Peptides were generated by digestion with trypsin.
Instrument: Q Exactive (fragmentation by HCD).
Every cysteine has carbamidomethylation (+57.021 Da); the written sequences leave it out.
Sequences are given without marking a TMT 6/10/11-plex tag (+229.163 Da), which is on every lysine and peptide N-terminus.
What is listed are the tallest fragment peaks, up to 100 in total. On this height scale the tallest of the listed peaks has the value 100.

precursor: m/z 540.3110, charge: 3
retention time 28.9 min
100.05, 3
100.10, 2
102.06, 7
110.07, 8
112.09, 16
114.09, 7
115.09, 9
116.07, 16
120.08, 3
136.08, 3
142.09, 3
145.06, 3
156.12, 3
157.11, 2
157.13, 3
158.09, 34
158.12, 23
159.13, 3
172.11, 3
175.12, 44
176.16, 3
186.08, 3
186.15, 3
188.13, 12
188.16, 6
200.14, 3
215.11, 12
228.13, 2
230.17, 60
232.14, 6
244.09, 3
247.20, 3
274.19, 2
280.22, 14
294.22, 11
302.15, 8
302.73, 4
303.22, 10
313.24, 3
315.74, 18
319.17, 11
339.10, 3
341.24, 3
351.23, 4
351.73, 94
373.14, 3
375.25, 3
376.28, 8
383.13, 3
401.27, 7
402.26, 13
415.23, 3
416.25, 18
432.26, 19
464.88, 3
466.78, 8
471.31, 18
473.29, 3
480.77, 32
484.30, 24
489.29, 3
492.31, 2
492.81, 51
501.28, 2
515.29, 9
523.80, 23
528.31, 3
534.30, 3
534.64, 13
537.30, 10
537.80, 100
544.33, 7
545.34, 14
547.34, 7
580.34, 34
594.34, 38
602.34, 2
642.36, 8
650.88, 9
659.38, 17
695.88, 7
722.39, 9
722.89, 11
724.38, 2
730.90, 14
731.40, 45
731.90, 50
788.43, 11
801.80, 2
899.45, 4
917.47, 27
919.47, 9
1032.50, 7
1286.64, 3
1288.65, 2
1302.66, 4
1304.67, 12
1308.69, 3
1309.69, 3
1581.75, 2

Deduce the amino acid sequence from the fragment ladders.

Precursor: m/z 540.3110; charge: 3+; neutral mass: 1617.911 Da.

For the y series, read from the C-terminus and start from water plus a proton (19.018):
y1 175.12: +156.10 = R
y2 232.14: +57.02 = G
y3 319.17: +87.03 = S
y4 432.26: +113.09 = L/I
y5 545.34: +113.08 = L/I
y6 659.38: +114.04 = N
y7 788.43: +129.05 = E
y8 917.47: +129.04 = E
y9 1032.50: +115.03 = D
From the last y ion up to MH+: 586.42 = K(+229.16) with the terminal +229.16

The peptide comes out as KDEENILSGR, calculated mass 1617.909 Da. The steps do not tell L from I, so the letters chosen there are not shown by the ladders.

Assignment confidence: 99%
Fragment ions: imm. E = 102.06, imm. R-NH3 = 112.09, SG internal = 145.06, y1-H2O = 157.11, y1-NH3 = 158.09, y1 = 175.12, NI-CO internal = 200.14, y2-NH3 = 215.11, NI internal = 228.13, intact tag = 230.17, y2 = 232.14, EN internal = 244.09, b1++ = 294.22, y3-NH3 = 302.15, y3 = 319.17, b2++ = 351.73, EEN internal = 373.14, y4-NH3 = 415.23, b3++ = 416.25, y4 = 432.26, b4++ = 480.77, precursor-H2O+++ = 534.30, precursor-NH3+++ = 534.64, b5++ = 537.80, y5 = 545.34, b6++ = 594.34, y6-NH3 = 642.36, b7++ = 650.88, y6 = 659.38, y7 = 788.43, y8-H2O = 899.45, y8 = 917.47, y9 = 1032.50